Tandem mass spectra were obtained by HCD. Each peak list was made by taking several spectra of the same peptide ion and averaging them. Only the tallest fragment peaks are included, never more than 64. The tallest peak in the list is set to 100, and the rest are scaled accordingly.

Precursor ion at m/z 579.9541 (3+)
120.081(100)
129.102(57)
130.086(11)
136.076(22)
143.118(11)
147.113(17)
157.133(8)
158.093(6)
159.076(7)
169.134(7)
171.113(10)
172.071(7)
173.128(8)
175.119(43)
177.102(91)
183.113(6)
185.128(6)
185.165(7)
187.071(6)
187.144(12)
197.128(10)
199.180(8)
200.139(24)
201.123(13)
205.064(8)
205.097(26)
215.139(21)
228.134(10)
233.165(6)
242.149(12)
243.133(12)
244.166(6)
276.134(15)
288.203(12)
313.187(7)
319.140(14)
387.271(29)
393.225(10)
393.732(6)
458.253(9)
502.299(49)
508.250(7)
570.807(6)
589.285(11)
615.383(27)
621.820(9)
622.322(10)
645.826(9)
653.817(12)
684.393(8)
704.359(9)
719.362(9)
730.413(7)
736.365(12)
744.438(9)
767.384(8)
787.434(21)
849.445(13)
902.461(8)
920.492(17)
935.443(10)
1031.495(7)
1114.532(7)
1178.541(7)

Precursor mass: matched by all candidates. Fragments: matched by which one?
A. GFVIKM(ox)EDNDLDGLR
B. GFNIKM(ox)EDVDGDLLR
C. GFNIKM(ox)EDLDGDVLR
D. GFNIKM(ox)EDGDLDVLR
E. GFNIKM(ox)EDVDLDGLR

GFNIKM(ox)EDGDLDVLR, choice D. For the b and y ions, the match counts are 4 for A, 10 for B, 12 for C, 14 for D and 10 for E.

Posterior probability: 99%
Peaks accounted for: F immonium 120.081; y1-NH3 158.093; y1 175.119; a2 177.102; internal NI-CO 200.139; b2 205.097; internal NI 228.134; internal KM(ox) 276.134; y2 288.203; b3 319.140; y3 387.271; y4 502.299; y5 615.383; y11-CH4SO^2 621.820; y11-CH4SO^2 iso1 622.322; y11^2 653.817; y6 730.413; y13^2 767.384; y7 787.434; y8 902.461; y9 1031.495; y10-CH4SO 1114.532; y10 1178.541